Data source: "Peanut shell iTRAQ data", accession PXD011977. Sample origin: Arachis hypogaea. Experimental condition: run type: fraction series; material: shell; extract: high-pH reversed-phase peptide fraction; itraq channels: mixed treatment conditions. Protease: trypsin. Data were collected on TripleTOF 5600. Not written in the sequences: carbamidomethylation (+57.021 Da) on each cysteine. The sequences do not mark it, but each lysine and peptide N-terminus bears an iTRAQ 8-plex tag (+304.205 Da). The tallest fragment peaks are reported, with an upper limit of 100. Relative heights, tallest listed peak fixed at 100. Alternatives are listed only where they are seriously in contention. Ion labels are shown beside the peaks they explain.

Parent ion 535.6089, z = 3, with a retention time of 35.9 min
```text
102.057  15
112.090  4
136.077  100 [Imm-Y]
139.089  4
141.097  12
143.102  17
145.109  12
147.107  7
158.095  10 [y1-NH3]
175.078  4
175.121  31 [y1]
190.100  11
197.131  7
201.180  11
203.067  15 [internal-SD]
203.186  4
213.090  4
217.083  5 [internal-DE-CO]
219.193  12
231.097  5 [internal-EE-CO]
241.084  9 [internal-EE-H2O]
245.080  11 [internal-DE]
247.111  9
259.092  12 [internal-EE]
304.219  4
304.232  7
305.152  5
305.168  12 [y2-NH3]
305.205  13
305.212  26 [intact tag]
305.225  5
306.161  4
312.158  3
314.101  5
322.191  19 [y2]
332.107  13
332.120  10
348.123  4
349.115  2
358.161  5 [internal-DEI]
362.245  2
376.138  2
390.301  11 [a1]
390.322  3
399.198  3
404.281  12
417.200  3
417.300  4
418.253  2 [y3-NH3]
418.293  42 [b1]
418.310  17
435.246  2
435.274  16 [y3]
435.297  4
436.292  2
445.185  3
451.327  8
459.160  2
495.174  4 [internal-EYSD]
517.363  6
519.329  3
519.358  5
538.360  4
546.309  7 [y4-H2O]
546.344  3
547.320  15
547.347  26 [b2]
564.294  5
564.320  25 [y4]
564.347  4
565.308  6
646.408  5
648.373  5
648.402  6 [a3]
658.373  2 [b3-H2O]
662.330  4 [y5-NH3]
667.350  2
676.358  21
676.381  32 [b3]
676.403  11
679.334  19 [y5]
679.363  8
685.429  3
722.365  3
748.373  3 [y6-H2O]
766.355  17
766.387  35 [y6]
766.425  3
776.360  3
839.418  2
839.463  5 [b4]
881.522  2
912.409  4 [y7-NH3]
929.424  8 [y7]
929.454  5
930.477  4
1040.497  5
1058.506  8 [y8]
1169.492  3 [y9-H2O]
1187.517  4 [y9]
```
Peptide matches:
- IEEYSDEIFR 99%
Modified residues: only the fixed ones
Explained intensity: 55%
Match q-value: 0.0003
From protein: Ferredoxin--NADP reductase, chloroplastic (Ahy_Scaffold6g107842, A0A444WPH6)
Taxon: Arachis hypogaea
Neutral mass: 1603.805 Da
Order not shown by the fragments: none